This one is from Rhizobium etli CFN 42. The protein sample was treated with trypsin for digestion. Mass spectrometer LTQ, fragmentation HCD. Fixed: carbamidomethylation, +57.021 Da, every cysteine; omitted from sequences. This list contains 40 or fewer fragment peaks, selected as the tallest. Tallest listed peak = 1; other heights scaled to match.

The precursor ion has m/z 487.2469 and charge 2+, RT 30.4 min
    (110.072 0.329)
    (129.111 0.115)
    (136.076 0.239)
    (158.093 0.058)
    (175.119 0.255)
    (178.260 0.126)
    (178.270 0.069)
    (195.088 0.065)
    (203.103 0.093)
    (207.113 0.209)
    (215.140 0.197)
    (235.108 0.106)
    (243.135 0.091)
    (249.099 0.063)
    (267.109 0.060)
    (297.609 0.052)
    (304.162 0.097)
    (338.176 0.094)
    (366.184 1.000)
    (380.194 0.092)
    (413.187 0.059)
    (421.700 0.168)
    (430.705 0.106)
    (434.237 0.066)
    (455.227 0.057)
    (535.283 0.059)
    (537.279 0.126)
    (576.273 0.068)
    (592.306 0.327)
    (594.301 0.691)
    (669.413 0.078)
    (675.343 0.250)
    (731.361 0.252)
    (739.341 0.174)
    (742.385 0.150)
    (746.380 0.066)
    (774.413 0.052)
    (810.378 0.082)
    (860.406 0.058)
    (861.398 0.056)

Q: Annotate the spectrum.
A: 175.119 y1 +R, 537.279 y5, 594.301 y6 +G, 731.361 y7 +H, 366.184 y7++, 860.406 y8 +E, 430.705 y8++, 243.135 b2 +IE, 380.194 b3 +H, 158.093 y1-NH3, 421.700 y8-H2O++, 215.140 a2, 195.088 HG internal, 249.099 EH-H2O internal, 267.109 EH internal, 110.072 Imm-H

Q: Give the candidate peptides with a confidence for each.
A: IEHGGSAFR 99%

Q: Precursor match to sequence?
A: From the calculated m/z, 487.2461, an error of +1.6 ppm follows.

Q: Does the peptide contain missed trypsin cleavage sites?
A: Zero.